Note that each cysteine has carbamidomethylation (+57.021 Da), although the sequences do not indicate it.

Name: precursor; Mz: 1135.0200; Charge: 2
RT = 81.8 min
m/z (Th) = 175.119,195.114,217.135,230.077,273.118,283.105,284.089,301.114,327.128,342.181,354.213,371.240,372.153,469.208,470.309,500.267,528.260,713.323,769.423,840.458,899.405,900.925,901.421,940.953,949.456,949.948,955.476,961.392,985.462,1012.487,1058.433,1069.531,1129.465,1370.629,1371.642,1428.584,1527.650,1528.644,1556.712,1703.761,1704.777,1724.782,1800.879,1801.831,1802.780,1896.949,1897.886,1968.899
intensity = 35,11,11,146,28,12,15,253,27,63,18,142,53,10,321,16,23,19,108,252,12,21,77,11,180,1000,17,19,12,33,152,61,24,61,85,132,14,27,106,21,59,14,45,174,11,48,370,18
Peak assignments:
y1 175.119
internal PP 195.114
b2 230.077
a3 273.118
b3-H2O 283.105
b3-NH3 284.089
b3 301.114
internal PPF 342.181
y3-NH3 354.213
y3 371.240
b4 372.153
b5 469.208
y4 470.309
internal PPFW 528.260
b7 713.323
y7 769.423
y8 840.458
b8 899.405
y17^2 900.925
y18^2 949.456
y9 955.476
y10 1012.487
y11 1069.531
y14 1370.629
y14+i 1371.642
y15 1556.712
y16 1703.761
y18 1897.886
y19 1968.899
Matches: {"NDAAPPFWN(-nh3)GFGGDAPSDVPVR": 0.70}
Observed mass: 2268.025 Da

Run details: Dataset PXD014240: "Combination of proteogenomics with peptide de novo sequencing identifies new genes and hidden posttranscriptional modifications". Sample origin: Sordaria macrospora. Mycelium ground in liquid nitrogen, buffer extraction, ethanol precipitation, trypsin or GluC digestion; fractionated peptides on Ultimate 3000 nanoLC with Q Exactive HF, or unfractionated on Orbitrap Fusion Lumos for label-free quantification and PRM; PEAKS searches. Digest: trypsin.